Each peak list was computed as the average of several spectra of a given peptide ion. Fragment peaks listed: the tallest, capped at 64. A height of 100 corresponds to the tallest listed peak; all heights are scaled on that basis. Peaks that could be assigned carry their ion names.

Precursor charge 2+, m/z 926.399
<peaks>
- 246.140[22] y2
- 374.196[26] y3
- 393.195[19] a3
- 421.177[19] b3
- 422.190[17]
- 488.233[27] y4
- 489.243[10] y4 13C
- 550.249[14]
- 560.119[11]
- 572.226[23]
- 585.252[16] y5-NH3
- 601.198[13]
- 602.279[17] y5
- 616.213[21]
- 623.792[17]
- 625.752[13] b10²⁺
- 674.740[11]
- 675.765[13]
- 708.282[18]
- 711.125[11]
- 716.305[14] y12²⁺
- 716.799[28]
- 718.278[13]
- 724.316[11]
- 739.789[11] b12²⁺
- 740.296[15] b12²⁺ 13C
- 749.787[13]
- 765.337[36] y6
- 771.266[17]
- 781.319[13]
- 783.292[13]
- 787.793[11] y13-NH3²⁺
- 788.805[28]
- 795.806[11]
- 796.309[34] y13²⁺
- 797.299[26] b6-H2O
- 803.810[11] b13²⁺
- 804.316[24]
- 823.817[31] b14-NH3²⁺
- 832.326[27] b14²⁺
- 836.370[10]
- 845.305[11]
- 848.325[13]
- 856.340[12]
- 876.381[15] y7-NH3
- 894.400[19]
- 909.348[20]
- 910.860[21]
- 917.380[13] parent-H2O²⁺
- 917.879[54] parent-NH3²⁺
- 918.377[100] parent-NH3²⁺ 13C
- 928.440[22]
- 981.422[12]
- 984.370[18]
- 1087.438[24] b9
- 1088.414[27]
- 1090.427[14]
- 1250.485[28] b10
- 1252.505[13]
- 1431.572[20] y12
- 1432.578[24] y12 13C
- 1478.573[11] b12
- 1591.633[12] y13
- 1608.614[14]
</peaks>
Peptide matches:
* FIC(+57.02)PC(+57.02)HGSQYNNQGK(+42.01) | 0.99
Mods: carbamidomethylation on C3, carbamidomethylation on C5 and acetylation on K15
Elemental formula: C78H114N24O25S2
Theoretical neutral mass: 1850.7828 Da
Share of listed intensity explained: 55%
Cleavages seen: 8 of 14
Order not fixed by the main ion series: F1-I2, P4-Q9

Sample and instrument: Source species: Zea mays. Fragmentation was done with CID.